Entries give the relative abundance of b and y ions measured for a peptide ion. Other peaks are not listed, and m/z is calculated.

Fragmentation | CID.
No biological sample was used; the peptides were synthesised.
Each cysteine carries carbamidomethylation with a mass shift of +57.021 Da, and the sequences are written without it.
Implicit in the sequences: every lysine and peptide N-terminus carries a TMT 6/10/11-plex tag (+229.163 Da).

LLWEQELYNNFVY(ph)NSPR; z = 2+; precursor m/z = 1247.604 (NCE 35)
mz: 359.20, int: 20 = y3;
mz: 456.34, int: 220 = b2;
mz: 473.25, int: 60 = y4;
mz: 642.42, int: 140 = b3;
mz: 677.28, int: 10 = y10^2;
mz: 716.28, int: 160 = y5;
mz: 733.83, int: 10 = y11^2;
mz: 771.46, int: 250 = b4;
mz: 798.35, int: 40 = y12^2;
mz: 815.34, int: 100 = y6;
mz: 899.52, int: 170 = b5;
mz: 926.90, int: 10 = y14^2;
mz: 962.41, int: 160 = y7;
mz: 1028.56, int: 410 = b6;
mz: 1076.46, int: 200 = y8;
mz: 1141.65, int: 470 = b7;
mz: 1190.50, int: 1000 = y9;
mz: 1304.71, int: 270 = b8;
mz: 1353.56, int: 280 = y10;
mz: 1418.75, int: 150 = b9;
mz: 1466.65, int: 190 = y11;
mz: 1532.79, int: 110 = b10;
mz: 1595.69, int: 30 = y12;
mz: 1679.86, int: 80 = b11;
mz: 1778.93, int: 100 = b12;
mz: 1852.79, int: 30 = y14

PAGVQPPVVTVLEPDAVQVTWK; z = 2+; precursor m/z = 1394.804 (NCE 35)
mz: 398.26, int: 24 = b2;
mz: 455.28, int: 95 = b3;
mz: 554.35, int: 226 = b4;
mz: 562.36, int: 143 = y2;
mz: 663.40, int: 202 = y3;
mz: 682.41, int: 881 = b5;
mz: 762.47, int: 119 = y4;
mz: 779.46, int: 48 = b6;
mz: 857.98, int: 36 = y13^2;
mz: 876.51, int: 24 = b7;
mz: 890.53, int: 155 = y5;
mz: 957.05, int: 71 = y15^2;
mz: 975.58, int: 214 = b8;
mz: 989.60, int: 95 = y6;
mz: 1005.58, int: 48 = y16^2;
mz: 1054.10, int: 214 = y17^2;
mz: 1060.64, int: 428 = y7;
mz: 1074.65, int: 298 = b9;
mz: 1118.13, int: 60 = y18^2;
mz: 1167.67, int: 48 = y19^2;
mz: 1175.66, int: 190 = y8;
mz: 1196.18, int: 48 = y20^2;
mz: 1231.70, int: 48 = y21^2;
mz: 1272.71, int: 1000 = y9;
mz: 1274.77, int: 976 = b11;
mz: 1401.76, int: 60 = y10;
mz: 1514.84, int: 238 = y11;
mz: 1516.89, int: 500 = b13;
mz: 1613.91, int: 131 = y12;
mz: 1714.96, int: 250 = y13;
mz: 1728.97, int: 202 = b15;
mz: 1800.01, int: 48 = b16;
mz: 1814.03, int: 143 = y14;
mz: 1899.08, int: 71 = b17;
mz: 1913.09, int: 24 = y15

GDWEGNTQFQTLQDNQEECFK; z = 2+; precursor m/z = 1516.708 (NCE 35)
mz: 523.34, int: 40 = y2;
mz: 588.30, int: 40 = b3;
mz: 683.37, int: 170 = y3;
mz: 717.34, int: 270 = b4;
mz: 774.36, int: 60 = b5;
mz: 812.42, int: 190 = y4;
mz: 888.40, int: 220 = b6;
mz: 941.46, int: 150 = y5;
mz: 989.45, int: 110 = b7;
mz: 1022.49, int: 20 = y14^2;
mz: 1069.52, int: 80 = y6;
mz: 1117.51, int: 300 = b8;
mz: 1158.54, int: 20 = y17^2;
mz: 1183.56, int: 1000 = y7;
mz: 1223.06, int: 20 = y18^2;
mz: 1264.58, int: 270 = b9;
mz: 1298.59, int: 370 = y8;
mz: 1373.62, int: 20 = y20^2;
mz: 1392.64, int: 380 = b10;
mz: 1426.65, int: 280 = y9;
mz: 1493.69, int: 110 = b11;
mz: 1539.73, int: 170 = y10;
mz: 1606.77, int: 180 = b12;
mz: 1640.78, int: 280 = y11;
mz: 1734.83, int: 190 = b13;
mz: 1768.84, int: 90 = y12;
mz: 1849.86, int: 480 = b14;
mz: 1915.91, int: 220 = y13;
mz: 1963.90, int: 60 = b15

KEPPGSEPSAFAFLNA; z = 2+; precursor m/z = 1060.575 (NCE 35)
mz: 587.43, int: 110 = b1;
mz: 640.87, int: 10 = b8^2;
mz: 684.38, int: 70 = b9^2;
mz: 716.47, int: 470 = b2;
mz: 719.90, int: 250 = b10^2;
mz: 793.43, int: 460 = b11^2;
mz: 813.52, int: 30 = b3;
mz: 828.95, int: 1000 = b12^2;
mz: 902.49, int: 570 = b13^2;
mz: 937.48, int: 80 = y9;
mz: 959.03, int: 500 = b14^2;
mz: 967.60, int: 30 = b5;
mz: 1016.05, int: 150 = b15^2;
mz: 1183.67, int: 310 = b7;
mz: 1307.63, int: 10 = y13;
mz: 1367.76, int: 30 = b9;
mz: 1404.68, int: 180 = y14;
mz: 1438.79, int: 70 = b10;
mz: 1585.86, int: 50 = b11;
mz: 1656.90, int: 50 = b12;
mz: 1803.97, int: 10 = b13

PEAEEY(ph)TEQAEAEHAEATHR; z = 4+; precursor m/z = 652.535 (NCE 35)
mz: 312.18, int: 20 = y2;
mz: 317.49, int: 20 = y8^3;
mz: 327.22, int: 40 = b1;
mz: 341.17, int: 10 = y9^3;
mz: 342.67, int: 20 = y6^2;
mz: 407.86, int: 60 = y11^3;
mz: 411.20, int: 80 = y7^2;
mz: 413.23, int: 30 = y3;
mz: 450.54, int: 100 = y12^3;
mz: 456.27, int: 190 = b2;
mz: 475.73, int: 70 = y8^2;
mz: 484.26, int: 60 = y4;
mz: 493.56, int: 50 = y13^3;
mz: 511.24, int: 160 = y9^2;
mz: 527.30, int: 480 = b3;
mz: 575.77, int: 740 = y10^2;
mz: 608.25, int: 180 = y15^3;
mz: 611.28, int: 680 = y11^2;
mz: 613.31, int: 130 = y5;
mz: 656.35, int: 110 = b4;
mz: 675.31, int: 1000 = y12^2;
mz: 684.34, int: 100 = y6;
mz: 694.28, int: 110 = y17^3;
mz: 717.96, int: 30 = y18^3;
mz: 739.83, int: 530 = y13^2;
mz: 785.39, int: 430 = b5;
mz: 790.36, int: 610 = y14^2;
mz: 811.67, int: 20 = b19^3;
mz: 821.40, int: 20 = y7;
mz: 911.87, int: 270 = y15^2;
mz: 976.39, int: 60 = y16^2;
mz: 1028.42, int: 250 = b6;
mz: 1062.44, int: 10 = b16^2;
mz: 1129.47, int: 80 = b7;
mz: 1258.51, int: 50 = b8

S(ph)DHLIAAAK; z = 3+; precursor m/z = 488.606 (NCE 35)
mz: 259.68, int: 20 = y3^2;
mz: 325.13, int: 290 = b3^2;
mz: 351.74, int: 50 = y5^2;
mz: 376.28, int: 260 = y1;
mz: 381.67, int: 500 = b4^2;
mz: 397.17, int: 20 = b1;
mz: 408.28, int: 30 = y6^2;
mz: 438.21, int: 970 = b5^2;
mz: 447.31, int: 450 = y2;
mz: 473.73, int: 1000 = b6^2;
mz: 476.81, int: 90 = y7^2;
mz: 509.25, int: 340 = b7^2;
mz: 512.20, int: 40 = b2;
mz: 518.35, int: 530 = y3;
mz: 534.32, int: 10 = y8^2;
mz: 544.77, int: 230 = b8^2;
mz: 589.39, int: 790 = y4;
mz: 649.25, int: 100 = b3;
mz: 702.47, int: 150 = y5;
mz: 762.34, int: 90 = b4;
mz: 815.56, int: 10 = y6;
mz: 875.42, int: 10 = b5

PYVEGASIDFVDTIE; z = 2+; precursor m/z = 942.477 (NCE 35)
mz: 477.22, int: 286 = y4;
mz: 490.29, int: 143 = b2;
mz: 576.29, int: 143 = y5;
mz: 589.35, int: 286 = b3;
mz: 718.40, int: 286 = b4;
mz: 723.36, int: 143 = y6;
mz: 775.42, int: 286 = b5;
mz: 838.38, int: 714 = y7;
mz: 846.46, int: 1000 = b6;
mz: 1038.50, int: 286 = y9;
mz: 1046.57, int: 1000 = b8;
mz: 1161.60, int: 429 = b9;
mz: 1166.56, int: 143 = y11;
mz: 1295.60, int: 143 = y12;
mz: 1308.67, int: 429 = b10;
mz: 1407.74, int: 571 = b11

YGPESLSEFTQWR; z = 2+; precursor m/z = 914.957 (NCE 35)
mz: 361.20, int: 60 = y2;
mz: 393.23, int: 500 = b1;
mz: 450.26, int: 400 = b2;
mz: 489.26, int: 80 = y3;
mz: 547.31, int: 50 = b3;
mz: 590.30, int: 140 = y4;
mz: 676.35, int: 730 = b4;
mz: 690.33, int: 10 = y11^2;
mz: 718.84, int: 20 = y12^2;
mz: 737.37, int: 740 = y5;
mz: 763.38, int: 340 = b5;
mz: 866.42, int: 180 = y6;
mz: 876.47, int: 410 = b6;
mz: 953.45, int: 450 = y7;
mz: 963.50, int: 230 = b7;
mz: 1066.53, int: 190 = y8;
mz: 1092.54, int: 630 = b8;
mz: 1153.56, int: 740 = y9;
mz: 1239.61, int: 320 = b9;
mz: 1282.61, int: 40 = y10;
mz: 1340.66, int: 180 = b10;
mz: 1379.66, int: 560 = y11;
mz: 1436.68, int: 1000 = y12;
mz: 1468.72, int: 290 = b11;
mz: 1654.80, int: 220 = b12